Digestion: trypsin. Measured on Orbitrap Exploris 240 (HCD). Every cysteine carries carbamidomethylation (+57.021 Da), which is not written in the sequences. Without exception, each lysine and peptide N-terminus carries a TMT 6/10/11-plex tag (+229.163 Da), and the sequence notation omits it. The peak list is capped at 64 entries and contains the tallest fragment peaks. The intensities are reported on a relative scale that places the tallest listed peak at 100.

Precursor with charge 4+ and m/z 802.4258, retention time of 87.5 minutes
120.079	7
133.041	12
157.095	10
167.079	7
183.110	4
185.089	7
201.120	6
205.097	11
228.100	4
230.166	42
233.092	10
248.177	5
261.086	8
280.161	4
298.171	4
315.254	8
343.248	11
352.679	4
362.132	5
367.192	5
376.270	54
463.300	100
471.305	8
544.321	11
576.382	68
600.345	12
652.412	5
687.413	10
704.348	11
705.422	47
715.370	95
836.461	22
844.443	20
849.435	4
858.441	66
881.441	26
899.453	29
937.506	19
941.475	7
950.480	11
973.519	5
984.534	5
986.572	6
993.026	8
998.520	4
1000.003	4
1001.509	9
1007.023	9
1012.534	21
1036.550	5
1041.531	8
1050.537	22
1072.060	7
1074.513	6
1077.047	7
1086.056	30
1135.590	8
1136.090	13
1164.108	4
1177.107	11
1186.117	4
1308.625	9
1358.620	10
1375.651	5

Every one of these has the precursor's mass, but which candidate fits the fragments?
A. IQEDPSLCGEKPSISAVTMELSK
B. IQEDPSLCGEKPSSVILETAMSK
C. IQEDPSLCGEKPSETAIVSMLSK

Answer: A (IQEDPSLCGEKPSISAVTMELSK).

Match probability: 0.99
Identified fragments: y1 +K at 376.270, y2 +S at 463.300, y3 +L at 576.382, y4 +E at 705.422, y5 +M at 836.461, y6 +T at 937.506, b1 +I at 343.248, b2 +Q at 471.305, b3 +E at 600.345, b4 +D at 715.370, b6 +PS at 899.453, b7 +L at 1012.534, b10 +CGE at 1358.620, b11^2+ +K at 858.441, b13^2+ +PS at 950.480, b14^2+ +I at 1007.023, b15^2+ +S at 1050.537, b16^2+ +A at 1086.056, b17^2+ +V at 1135.590, b18^2+ +T at 1186.117, y4-H2O at 687.413, b6-H2O at 881.441, b11-H2O^2+ at 849.435, b13-H2O^2+ at 941.475, b15-H2O^2+ at 1041.531, b16-H2O^2+ at 1077.047, b18-H2O^2+ at 1177.107, a1 at 315.254, a7 at 984.534, int. PS-CO at 157.095, int. PS-H2O at 167.079, int. SL-H2O at 183.110, int. PS at 185.089, int. SL at 201.120, int. TM-CO at 205.097, int. TM at 233.092, int. ME at 261.086, int. PSL-H2O at 280.161, int. PSL at 298.171, int. TME at 362.132, int. GEK at 544.321, int. CGEK at 704.348, immonium C(cam) at 133.041, cleaved tag at 230.166, b17^2+ isotope at 1136.090